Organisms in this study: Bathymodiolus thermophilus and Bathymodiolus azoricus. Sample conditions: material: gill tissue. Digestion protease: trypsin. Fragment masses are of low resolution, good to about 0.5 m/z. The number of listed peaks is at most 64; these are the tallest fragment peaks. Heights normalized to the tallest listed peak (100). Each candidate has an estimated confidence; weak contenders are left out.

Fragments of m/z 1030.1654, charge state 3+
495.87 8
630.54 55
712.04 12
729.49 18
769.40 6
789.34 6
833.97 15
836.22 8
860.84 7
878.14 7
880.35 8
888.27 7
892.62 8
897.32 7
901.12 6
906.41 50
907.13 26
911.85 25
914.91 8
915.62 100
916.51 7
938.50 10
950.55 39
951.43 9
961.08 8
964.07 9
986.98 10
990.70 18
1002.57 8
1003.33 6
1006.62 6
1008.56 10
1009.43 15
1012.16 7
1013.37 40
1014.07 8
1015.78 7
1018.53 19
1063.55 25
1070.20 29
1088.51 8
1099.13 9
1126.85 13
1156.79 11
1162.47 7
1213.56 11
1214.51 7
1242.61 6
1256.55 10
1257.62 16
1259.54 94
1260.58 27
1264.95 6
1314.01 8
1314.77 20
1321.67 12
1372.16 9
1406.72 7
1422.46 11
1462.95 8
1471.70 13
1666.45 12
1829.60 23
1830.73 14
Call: ASGTMTDIDNLM[Oxidation]RDEYPVINFQVDTVK
Estimated confidence: 90%
Modified residues: oxidation on M12
Calculated mass: 3087.4529 Da
Explained intensity: 66%
Bond coverage: 13 of 26
Observed mass: 3087.474 Da
Matched peaks:
495.87 8 ?
630.54 55 y(11)^2
712.04 12 b(13)^2 or y(12)^2
729.49 18 ?
769.40 6 b(14)^2
789.34 6 ?
833.97 15 y(14)^2 or b(15)^2
836.22 8 y(7)
860.84 7 ?
878.14 7 ?
880.35 8 ?
888.27 7 ?
892.62 8 ?
897.32 7 ?
901.12 6 ?
906.41 50 b(16)-18^2
907.13 26 ?
911.85 25 y(15)^2
914.91 8 ?
915.62 100 b(16)^2
916.51 7 ?
938.50 10 ?
950.55 39 y(8)
951.43 9 y(8) isotope
961.08 8 ?
964.07 9 b(17)^2
986.98 10 ?
990.70 18 ?
1002.57 8 ?
1003.33 6 ?
1006.62 6 ?
1008.56 10 ?
1009.43 15 ?
1012.16 7 ?
1013.37 40 b(18)^2
1014.07 8 ?
1015.78 7 ?
1018.53 19 ?
1063.55 25 y(9)
1070.20 29 b(19)^2
1088.51 8 ?
1099.13 9 y(18)^2
1126.85 13 b(20)^2
1156.79 11 y(19)^2
1162.47 7 y(10)
1213.56 11 y(20)^2
1214.51 7 ?
1242.61 6 y(11)-17
1256.55 10 ?
1257.62 16 ?
1259.54 94 y(11)
1260.58 27 y(11) isotope
1264.95 6 b(22)^2
1314.01 8 b(23)^2
1314.77 20 ?
1321.67 12 ?
1372.16 9 ?
1406.72 7 ?
1422.46 11 b(13) or y(12)
1462.95 8 ?
1471.70 13 b(26)^2
1666.45 12 b(15) or y(14)
1829.60 23 b(16)
1830.73 14 b(16) isotope